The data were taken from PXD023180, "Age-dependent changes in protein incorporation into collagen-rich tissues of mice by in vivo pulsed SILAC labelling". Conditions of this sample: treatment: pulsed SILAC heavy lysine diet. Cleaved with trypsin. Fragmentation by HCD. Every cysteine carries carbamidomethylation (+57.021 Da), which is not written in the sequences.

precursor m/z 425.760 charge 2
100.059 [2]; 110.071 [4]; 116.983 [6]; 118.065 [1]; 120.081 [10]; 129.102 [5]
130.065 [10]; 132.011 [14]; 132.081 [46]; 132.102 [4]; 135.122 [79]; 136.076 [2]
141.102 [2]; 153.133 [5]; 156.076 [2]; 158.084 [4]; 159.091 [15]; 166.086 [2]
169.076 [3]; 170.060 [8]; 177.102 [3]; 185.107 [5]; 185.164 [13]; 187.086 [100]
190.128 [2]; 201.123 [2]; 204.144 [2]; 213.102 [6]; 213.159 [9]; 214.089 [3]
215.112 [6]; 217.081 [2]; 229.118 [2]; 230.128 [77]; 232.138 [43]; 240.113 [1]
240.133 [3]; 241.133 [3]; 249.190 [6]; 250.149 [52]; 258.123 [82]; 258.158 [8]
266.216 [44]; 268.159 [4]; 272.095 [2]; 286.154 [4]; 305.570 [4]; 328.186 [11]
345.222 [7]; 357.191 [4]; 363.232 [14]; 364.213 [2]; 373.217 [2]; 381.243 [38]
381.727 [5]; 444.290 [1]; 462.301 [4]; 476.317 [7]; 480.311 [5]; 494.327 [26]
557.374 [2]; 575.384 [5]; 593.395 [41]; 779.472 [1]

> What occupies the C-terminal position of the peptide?
Residue: lysine (K).

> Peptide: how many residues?
Number of residues: 7.

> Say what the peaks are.
153.133 = y1+ +K[Label:13C(6)], 268.159 = y2+ +D, 381.243 = y3+ +L, 494.327 = y4+ +I, 357.191 = b3+ +WLG, 135.122 = y1-H2O+, 250.149 = y2-H2O+, 363.232 = y3-H2O+, 364.213 = y3-NH3+, 476.317 = y4-H2O+, 159.091 = immonium W

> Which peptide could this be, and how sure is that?
WLGILDK[Label:13C(6)] (95%)

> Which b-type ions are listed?
b3.